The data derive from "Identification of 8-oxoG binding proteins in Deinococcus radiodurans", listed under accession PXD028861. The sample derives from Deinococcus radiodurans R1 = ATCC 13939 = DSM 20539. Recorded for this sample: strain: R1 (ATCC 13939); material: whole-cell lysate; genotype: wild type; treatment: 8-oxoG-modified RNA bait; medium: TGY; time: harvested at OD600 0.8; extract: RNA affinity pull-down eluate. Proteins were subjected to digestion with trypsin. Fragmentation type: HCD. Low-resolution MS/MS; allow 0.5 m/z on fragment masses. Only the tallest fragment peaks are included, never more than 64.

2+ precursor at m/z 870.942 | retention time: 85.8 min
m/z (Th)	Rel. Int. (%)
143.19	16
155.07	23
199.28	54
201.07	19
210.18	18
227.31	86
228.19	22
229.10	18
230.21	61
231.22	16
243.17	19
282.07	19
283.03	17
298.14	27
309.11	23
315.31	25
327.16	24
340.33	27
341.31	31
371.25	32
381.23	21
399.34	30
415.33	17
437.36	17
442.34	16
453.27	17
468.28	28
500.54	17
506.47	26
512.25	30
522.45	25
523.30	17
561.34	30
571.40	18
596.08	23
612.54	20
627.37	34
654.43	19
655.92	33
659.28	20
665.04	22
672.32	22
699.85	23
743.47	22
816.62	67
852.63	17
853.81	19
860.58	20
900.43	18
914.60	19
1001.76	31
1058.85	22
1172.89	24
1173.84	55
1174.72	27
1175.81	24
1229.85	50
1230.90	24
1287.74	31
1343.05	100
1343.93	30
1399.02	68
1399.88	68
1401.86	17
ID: TAGLPENEIAALEEGAR
Estimated probability: 90%
PTMs: none
Intensity explained: 22%
Bonds covered: 6 of 16
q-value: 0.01
From protein: Nuclease SbcCD subunit C (sbcC, Q9RT44)
Protein positions: 649-665
Precursor neutral mass: 1739.869 Da
Order taken from the database: T1-G3, P5-E6, E8-I9, A10-L12, E13-R17
Matched peaks:
| m/z | ion |
|---|---|
| 561.34 | y5 |
| 816.62 | y8 +AAL |
| 1058.85 | y10 +EI |
| 1172.89 | y11 +N |
| 1399.02 | y13 +PE |
| 230.21 | b3 +TAG |
| 415.33 | y4-NH3 |
| 155.07 | b2-H2O |
| 315.31 | a4 |
| 1399.88 | y13 13C |